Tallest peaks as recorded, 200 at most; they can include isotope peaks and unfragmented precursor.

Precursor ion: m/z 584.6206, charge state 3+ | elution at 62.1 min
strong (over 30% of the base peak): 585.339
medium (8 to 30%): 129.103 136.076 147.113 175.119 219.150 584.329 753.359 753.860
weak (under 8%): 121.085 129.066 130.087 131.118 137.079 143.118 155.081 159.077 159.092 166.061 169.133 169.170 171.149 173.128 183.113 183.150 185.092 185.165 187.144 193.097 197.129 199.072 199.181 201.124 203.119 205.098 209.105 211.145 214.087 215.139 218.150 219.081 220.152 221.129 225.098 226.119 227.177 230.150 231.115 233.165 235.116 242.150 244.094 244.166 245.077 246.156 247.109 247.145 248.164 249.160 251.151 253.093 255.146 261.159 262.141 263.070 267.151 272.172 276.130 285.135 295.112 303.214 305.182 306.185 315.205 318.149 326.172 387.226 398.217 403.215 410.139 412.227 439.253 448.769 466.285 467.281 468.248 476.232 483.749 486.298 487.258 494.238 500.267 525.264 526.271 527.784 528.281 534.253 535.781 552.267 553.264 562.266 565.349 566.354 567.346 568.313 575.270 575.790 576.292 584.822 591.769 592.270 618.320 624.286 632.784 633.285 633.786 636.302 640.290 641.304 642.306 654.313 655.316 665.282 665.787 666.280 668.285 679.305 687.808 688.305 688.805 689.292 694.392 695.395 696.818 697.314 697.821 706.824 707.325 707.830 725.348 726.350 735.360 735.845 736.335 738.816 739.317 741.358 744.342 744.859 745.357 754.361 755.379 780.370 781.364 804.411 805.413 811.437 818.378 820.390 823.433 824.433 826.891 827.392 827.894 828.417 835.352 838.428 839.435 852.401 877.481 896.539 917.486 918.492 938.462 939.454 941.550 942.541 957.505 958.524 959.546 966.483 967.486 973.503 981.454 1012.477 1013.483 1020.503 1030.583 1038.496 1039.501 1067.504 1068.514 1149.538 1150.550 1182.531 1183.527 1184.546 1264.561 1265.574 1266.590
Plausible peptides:
* VFLQDHC[Propionamide]LAEGYGTK (prob. 90%)
Formula: C78H118N20O24S; Explained intensity: 31%; Cleavages seen: 14 of 14; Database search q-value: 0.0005; Organism: Homo sapiens; Order not fixed by the main ion series: none
Fragment annotation: [(147.11, "y1"), (248.16, "y2"), (305.18, "y3"), (468.25, "y4"), (525.26, "y5"), (654.31, "y6"), (725.35, "y7"), (838.43, "y8"), (1012.48, "y9"), (1149.54, "y10"), (575.27, "y10^2+"), (1264.56, "y11"), (632.78, "y11^2+"), (696.82, "y12^2+"), (753.36, "y13^2+"), (826.89, "y14^2+"), (247.15, "b2"), (129.10, "y1-H2O"), (130.09, "y1-NH3"), (230.15, "y2-H2O"), (636.30, "y6-H2O"), (687.81, "y12-H2O^2+"), (688.31, "y12-NH3^2+"), (818.38, "y14-NH3^2+"), (744.34, "b13-NH3^2+"), (219.15, "a2"), (494.24, "internal LQDH"), (136.08, "Y immonium"), (137.08, "Y immonium isotope"), (220.15, "a2 isotope"), (526.27, "y5 isotope"), (655.32, "y6 isotope"), (688.81, "y12-NH3^2+ isotope"), (697.31, "y12^2+ isotope"), (697.82, "y12^2+ 2nd isotope"), (726.35, "y7 isotope"), (753.86, "y13^2+ isotope"), (754.36, "y13^2+ 2nd isotope"), (827.39, "y14^2+ isotope"), (827.89, "y14^2+ 2nd isotope"), (839.44, "y8 isotope"), (1013.48, "y9 isotope"), (1150.55, "y10 isotope"), (1265.57, "y11 isotope")]

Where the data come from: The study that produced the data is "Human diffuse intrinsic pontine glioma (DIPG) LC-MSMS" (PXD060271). Taxonomy: Homo sapiens. Experimental condition: material: cells; extract: anti-Flag immunoprecipitation. The protease here was trypsin. Peptides were fragmented with HCD and the spectra were recorded on Q Exactive HF.